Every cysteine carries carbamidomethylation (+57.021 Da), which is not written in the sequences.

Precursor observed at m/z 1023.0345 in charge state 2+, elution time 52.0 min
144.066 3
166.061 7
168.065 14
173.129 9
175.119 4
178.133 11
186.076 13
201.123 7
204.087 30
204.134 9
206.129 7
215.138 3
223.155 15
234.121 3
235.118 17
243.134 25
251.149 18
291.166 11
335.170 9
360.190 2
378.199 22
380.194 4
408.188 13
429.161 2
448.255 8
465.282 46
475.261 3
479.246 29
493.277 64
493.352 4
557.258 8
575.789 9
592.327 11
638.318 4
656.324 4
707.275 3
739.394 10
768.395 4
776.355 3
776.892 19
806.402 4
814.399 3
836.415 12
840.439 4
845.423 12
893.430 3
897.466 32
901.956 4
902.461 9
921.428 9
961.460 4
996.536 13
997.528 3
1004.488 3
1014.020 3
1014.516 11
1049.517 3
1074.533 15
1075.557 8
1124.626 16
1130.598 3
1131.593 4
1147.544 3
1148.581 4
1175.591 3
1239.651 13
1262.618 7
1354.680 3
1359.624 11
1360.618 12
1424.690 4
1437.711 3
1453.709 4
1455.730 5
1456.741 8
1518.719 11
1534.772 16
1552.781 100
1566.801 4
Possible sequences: {"LEIHPTDDKVGTFITSSGK": 0.99}
PTMs: none; Chemical formula: C90H145N23O31; Calculated monoisotopic mass: 2044.0477 Da; Error: +3.3 ppm; Explained intensity: 69%; Protein match: Uncharacterized protein (DPMN_117771, A0A9D4JPL9); Location: 846-864; Residues the ladder does not order: L1-E2, G18-K19
Ion assignments: 204.13 (y2) | 291.17 (y3) | 378.20 (y4) | 479.25 (y5) | 592.33 (y6) | 739.39 (y7) | 840.44 (y8) | 897.47 (y9) | 996.54 (y10) | 1124.63 (y11) | 1239.65 (y12) | 1354.68 (y13) | 1455.73 (y14) | 1552.78 (y15) | 776.89 (y15(2+)) | 845.42 (y16(2+)) | 901.96 (y17(2+)) | 243.13 (b2) | 493.28 (b4) | 806.40 (b7) | 921.43 (b8) | 1049.52 (b9) | 1148.58 (b10) | 1453.71 (b13) | 1566.80 (b14) | 360.19 (y4-H2O) | 1437.71 (y14-H2O) | 1534.77 (y15-H2O) | 836.42 (y16-H2O(2+)) | 475.26 (b4-H2O) | 215.14 (a2) | 465.28 (a4) | 893.43 (a8) | 1014.02 (precursor-H2O(2+)) | 1014.52 (precursor-NH3(2+)) | 223.16 (IH-CO internal) | 235.12 (HP internal) | 251.15 (IH internal) | 380.19 (EIH internal) | 429.16 (PTDD internal) | 557.26 (PTDDK internal) | 656.32 (PTDDKV internal) | 1456.74 (y14 M+1)

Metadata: Sample origin: Dreissena polymorpha. Cleaved with trypsin. Source instrument: Q Exactive HF.